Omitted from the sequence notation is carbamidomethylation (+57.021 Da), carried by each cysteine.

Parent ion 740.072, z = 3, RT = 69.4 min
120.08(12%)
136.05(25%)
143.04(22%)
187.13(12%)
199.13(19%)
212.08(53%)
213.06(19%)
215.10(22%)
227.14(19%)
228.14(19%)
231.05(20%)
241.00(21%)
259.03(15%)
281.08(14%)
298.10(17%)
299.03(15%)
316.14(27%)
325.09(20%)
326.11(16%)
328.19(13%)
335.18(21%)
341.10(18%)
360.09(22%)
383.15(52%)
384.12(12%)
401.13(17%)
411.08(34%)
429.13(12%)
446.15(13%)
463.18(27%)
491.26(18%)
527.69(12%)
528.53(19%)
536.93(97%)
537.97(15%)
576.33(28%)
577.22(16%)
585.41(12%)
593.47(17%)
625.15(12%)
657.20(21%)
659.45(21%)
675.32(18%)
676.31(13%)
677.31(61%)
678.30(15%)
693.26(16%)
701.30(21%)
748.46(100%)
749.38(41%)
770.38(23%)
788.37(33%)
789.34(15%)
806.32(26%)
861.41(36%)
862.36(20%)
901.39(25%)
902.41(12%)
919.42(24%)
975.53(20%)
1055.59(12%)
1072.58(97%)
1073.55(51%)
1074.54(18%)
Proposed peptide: EEGIYTILINPNIATIQTSK (prob. 0.99)
Calculated mass: 2217.1893 Da | Explained intensity: 59% | Bond coverage: 14 of 19 | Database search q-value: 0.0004 | Protein: Multifunctional protein URA2 (URA2, P07259) | Residues: 470-489 | Protein's organism: Saccharomyces cerevisiae
Marked peaks:
120.08(12%) ?
136.05(25%) Y immonium
143.04(22%) ?
187.13(12%) ?
199.13(19%) ?
212.08(53%) ?
213.06(19%) ?
215.10(22%) ?
227.14(19%) ?
228.14(19%) ?
231.05(20%) a2
241.00(21%) ?
259.03(15%) b2
281.08(14%) ?
298.10(17%) b3-H2O
299.03(15%) ?
316.14(27%) b3
325.09(20%) ?
326.11(16%) ?
328.19(13%) ?
335.18(21%) y3
341.10(18%) ?
360.09(22%) ?
383.15(52%) ?
384.12(12%) ?
401.13(17%) a4
411.08(34%) b4-H2O
429.13(12%) b4
446.15(13%) y4-NH3
463.18(27%) y4
491.26(18%) ?
527.69(12%) ?
528.53(19%) ?
536.93(97%) y10++
537.97(15%) ?
576.33(28%) y5
577.22(16%) ?
585.41(12%) ?
593.47(17%) ?
625.15(12%) ?
657.20(21%) ?
659.45(21%) ?
675.32(18%) ?
676.31(13%) ?
677.31(61%) y6
678.30(15%) y6 13C
693.26(16%) b6
701.30(21%) ?
748.46(100%) y7
749.38(41%) y7 13C
770.38(23%) ?
788.37(33%) b7-H2O
789.34(15%) b7-H2O 13C
806.32(26%) b7
861.41(36%) y8
862.36(20%) y8 13C
901.39(25%) b8-H2O
902.41(12%) b8-H2O 13C
919.42(24%) b8
975.53(20%) y9
1055.59(12%) ?
1072.58(97%) y10
1073.55(51%) y10 13C
1074.54(18%) ?

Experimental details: The sample originates from Saccharomyces cerevisiae. The sample: material: chromatin fraction. Proteolysis: trypsin. For these measurements the instrument was Orbitrap Fusion and fragmentation was done by HCD. The fragment scans are low resolution (about ±0.5 m/z).